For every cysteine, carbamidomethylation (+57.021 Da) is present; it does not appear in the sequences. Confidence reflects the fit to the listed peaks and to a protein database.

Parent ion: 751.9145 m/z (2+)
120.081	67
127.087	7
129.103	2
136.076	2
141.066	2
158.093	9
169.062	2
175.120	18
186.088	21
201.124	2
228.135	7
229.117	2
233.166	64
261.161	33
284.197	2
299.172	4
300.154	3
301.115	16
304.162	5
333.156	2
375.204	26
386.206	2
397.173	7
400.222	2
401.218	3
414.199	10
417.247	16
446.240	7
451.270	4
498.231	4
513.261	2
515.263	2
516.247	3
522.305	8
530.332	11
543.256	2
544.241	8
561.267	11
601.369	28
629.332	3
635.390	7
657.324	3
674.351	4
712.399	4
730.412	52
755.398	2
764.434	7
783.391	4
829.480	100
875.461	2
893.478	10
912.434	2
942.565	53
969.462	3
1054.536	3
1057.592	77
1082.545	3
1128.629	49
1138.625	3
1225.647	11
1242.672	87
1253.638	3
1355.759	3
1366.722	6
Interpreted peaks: 829.480 = y7, 1242.672 = y11, 1057.592 = y9, 120.081 = imm(F), 233.166 = a2, 942.565 = y8, 730.412 = y6, 1128.629 = y10, 261.161 = b2, 601.369 = y5, 375.204 = b3, 186.088 = internal-NA, 175.120 = y1, 417.247 = y3, 301.115 = internal-NAD, 530.332 = y4, 561.267 = b5, 1225.647 = y11-NH3, 414.199 = internal-LNAD, 158.093 = y1-NH3, 544.241 = b5-NH3, 446.240 = b4, 228.135 = internal-LN, 304.162 = y2, 674.351 = b6, 299.172 = internal-LNA, 712.399 = y6-H2O, 300.154 = internal-ADI, 657.324 = b6-NH3, 1355.759 = y12, 400.222 = y3-NH3, 543.256 = b5-H2O, 201.124 = internal-DI-CO, 229.117 = internal-DI
First choice: FLNADIVEAILER
Match confidence: near certain
Calculated monoisotopic mass: 1501.8140 Da
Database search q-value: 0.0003
Source protein: Aspartate--tRNA ligase (aspS, A0A7H8UFR6)

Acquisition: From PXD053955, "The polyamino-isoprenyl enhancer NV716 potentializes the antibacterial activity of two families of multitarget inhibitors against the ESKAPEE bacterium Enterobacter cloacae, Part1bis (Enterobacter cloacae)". The analysed material came from Enterobacter cloacae. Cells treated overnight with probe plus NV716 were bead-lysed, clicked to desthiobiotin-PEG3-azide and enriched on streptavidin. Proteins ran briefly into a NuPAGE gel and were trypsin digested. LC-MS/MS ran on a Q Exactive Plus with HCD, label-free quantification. Experimental condition: strain: ATCC 23355; material: cell lysate; extract: streptavidin enrichment of click-labelled proteins. Protein cleavage by trypsin. Spectra were acquired on Q Exactive Plus. Peaks come from MaxQuant's processed lists, in which most multiply charged fragments are given as 1+.